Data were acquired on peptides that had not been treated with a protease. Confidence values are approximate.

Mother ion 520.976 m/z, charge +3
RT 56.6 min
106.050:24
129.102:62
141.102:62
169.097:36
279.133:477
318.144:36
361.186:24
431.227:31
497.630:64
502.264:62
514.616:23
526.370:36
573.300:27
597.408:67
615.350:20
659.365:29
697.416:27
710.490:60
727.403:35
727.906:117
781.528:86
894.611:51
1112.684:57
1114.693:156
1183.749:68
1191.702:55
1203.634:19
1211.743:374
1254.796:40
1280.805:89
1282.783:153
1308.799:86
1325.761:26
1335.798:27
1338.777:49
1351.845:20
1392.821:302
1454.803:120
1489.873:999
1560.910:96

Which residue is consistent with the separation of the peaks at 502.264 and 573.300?
Measured gap 71.036 versus residue mass 71.037: a match to alanine (A).

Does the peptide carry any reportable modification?
No, nothing to report.

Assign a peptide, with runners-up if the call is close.
APGYLAIAKKVAVPY
P(correct): 99%

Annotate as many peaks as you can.
141.102: a2 | 169.097: b2 | 279.133: y2 | 318.144: PGY internal | 431.227: y4-H2O | 502.264: b5 | 573.300: b6 | 615.350: PGYLAI internal | 1112.684: b11 | 1254.796: a13 | 1282.783: b13 | 1335.798: y12 | 1392.821: y13 | 1489.873: y14 | 1560.910: prec

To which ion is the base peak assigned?
The signal at m/z 1489.873 corresponds to y14, namely the last 14 residues (PGYLAIAKKVAVPY), charge 1+.

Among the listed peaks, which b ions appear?
b2, b5, b6, b11 and b13.